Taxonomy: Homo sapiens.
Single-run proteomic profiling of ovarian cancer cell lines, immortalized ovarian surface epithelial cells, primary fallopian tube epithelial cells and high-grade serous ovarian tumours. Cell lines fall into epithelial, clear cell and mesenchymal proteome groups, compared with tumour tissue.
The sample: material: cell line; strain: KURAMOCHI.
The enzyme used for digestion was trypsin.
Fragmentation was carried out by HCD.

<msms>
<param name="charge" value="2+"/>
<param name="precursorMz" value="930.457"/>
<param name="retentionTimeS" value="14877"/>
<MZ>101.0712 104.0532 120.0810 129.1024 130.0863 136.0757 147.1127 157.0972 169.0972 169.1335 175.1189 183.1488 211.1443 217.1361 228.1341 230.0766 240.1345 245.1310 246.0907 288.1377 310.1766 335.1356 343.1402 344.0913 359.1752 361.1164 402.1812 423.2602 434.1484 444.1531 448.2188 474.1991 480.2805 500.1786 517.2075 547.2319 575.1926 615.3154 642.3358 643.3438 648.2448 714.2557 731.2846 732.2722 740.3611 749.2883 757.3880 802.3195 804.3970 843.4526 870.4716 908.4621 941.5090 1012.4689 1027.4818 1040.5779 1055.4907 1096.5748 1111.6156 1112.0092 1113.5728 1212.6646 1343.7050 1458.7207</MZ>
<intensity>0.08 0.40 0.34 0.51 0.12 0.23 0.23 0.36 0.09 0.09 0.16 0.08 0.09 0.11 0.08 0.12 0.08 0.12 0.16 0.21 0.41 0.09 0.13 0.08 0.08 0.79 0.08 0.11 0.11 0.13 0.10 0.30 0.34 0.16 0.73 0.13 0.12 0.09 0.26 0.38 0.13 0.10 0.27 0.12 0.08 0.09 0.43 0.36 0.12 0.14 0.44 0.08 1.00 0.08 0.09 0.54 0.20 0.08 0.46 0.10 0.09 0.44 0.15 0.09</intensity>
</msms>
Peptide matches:
1. (carb)-LMNDMTAVALNYGIYK - 99%
PTMs: carbamylation on the N-terminus; Chemical formula: C82H130N20O25S2; Theoretical neutral mass: 1858.8957 Da; Explained intensity: 73%; Backbone bonds with an ion: 15 of 15; From protein: Heat shock protein 105 kDa (HSPH1, Q92598); Residues: 170-185; Protein's organism: Homo sapiens; Stretches of unproven order: none
Matched peaks: 147.1127 y1 +K | 310.1766 y2 +Y | 423.2602 y3 +I | 480.2805 y4 +G | 643.3438 y5 +Y | 757.3880 y6 +N | 870.4716 y7 +L | 941.5090 y8 +A | 1040.5779 y9 +V | 1111.6156 y10 +A | 1212.6646 y11 +T | 1343.7050 y12 +M | 1458.7207 y13 +D | 157.0972 b1 +(carb)-L | 288.1377 b2 +M | 402.1812 b3 +N | 517.2075 b4 +D | 648.2448 b5 +M | 749.2883 b6 +T | 130.0863 y1-NH3 | 740.3611 y6-NH3 | 500.1786 b4-NH3 | 731.2846 b6-H2O | 732.2722 b6-NH3 | 802.3195 b7-H2O | 129.1024 a1 | 228.1341 LN internal | 230.0766 ND internal | 246.0907 MN internal | 335.1356 NYG internal | 361.1164 MND internal | 448.2188 LNYG internal | 104.0532 immonium M | 136.0757 immonium Y